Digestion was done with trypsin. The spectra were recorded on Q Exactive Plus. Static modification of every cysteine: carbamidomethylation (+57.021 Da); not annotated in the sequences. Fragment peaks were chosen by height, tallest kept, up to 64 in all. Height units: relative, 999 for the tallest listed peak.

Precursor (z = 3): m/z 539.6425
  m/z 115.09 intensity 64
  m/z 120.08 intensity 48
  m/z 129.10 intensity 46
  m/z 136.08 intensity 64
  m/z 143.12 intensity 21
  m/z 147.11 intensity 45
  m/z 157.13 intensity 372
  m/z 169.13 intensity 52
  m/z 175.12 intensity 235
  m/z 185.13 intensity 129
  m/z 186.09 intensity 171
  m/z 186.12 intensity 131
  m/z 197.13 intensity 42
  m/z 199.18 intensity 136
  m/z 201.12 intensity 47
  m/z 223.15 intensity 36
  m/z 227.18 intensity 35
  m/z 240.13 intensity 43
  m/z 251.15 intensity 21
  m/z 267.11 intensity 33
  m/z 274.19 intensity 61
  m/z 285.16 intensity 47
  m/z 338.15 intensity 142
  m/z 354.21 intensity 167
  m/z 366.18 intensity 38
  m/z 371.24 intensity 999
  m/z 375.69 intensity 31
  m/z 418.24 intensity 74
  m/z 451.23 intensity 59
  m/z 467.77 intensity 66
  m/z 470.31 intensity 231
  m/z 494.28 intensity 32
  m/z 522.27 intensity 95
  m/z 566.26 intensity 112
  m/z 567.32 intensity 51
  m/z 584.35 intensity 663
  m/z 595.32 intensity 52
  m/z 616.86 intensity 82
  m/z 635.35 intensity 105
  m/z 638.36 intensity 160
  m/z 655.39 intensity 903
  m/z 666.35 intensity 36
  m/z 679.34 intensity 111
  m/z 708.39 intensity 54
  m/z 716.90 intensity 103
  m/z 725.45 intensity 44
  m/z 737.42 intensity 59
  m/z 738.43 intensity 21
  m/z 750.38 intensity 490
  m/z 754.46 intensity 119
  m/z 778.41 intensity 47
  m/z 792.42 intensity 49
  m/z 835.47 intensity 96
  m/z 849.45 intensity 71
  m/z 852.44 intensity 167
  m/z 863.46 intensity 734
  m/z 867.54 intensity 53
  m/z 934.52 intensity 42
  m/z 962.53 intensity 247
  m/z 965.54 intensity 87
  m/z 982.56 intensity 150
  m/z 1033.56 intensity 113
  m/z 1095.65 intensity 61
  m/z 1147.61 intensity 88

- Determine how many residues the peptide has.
  Residue count: 15.

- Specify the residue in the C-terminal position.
  Arginine, written R.

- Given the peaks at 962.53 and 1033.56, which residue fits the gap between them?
  Subtraction gives 71.03, which matches the residue mass of alanine (A) (71.04).

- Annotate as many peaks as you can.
  - 175.12: y1 +R
- 274.19: y2 +V
- 371.24: y3 +P
- 186.12: y3^2+
- 470.31: y4 +V
- 584.35: y5 +N
- 655.39: y6 +A
- 754.46: y7 +V
- 867.54: y8 +L
- 982.56: y9 +D
- 1095.65: y10 +I
- 616.86: y11^2+ +H
- 716.90: y13^2+ +AE
- 185.13: b2 +AL
- 522.27: b5 +AEH
- 635.35: b6 +I
- 750.38: b7 +D
- 375.69: b7^2+
- 863.46: b8 +L
- 962.53: b9 +V
- 1033.56: b10 +A
- 1147.61: b11 +N
- 354.21: y3-NH3
- 567.32: y5-NH3
- 638.36: y6-NH3
- 737.42: y7-NH3
- 965.54: y9-NH3
- 708.39: y13-NH3^2+
- 157.13: a2
- 835.47: a8
- 169.13: internal VP-CO
- 186.09: internal AN
- 197.13: internal VP
- 223.15: internal HI-CO
- 251.15: internal HI
- 267.11: internal EH
- 285.16: internal VAN
- 338.15: internal AEH
- 366.18: internal HID
- 451.23: internal LAEH

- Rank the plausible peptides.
  ALAEHIDLVANVPVR
Assignment confidence: confident
Close rivals: none close

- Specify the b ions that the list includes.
  b2, b5, b6, b7, b8, b9, b10 and b11.

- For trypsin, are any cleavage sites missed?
  Count: 0.

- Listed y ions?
  y1, y2, y3, y4, y5, y6, y7, y8, y9, y10, y11 and y13.

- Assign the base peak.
  m/z 371.24 is due to y3, that is, the last 3 residues (PVR), charge 1+.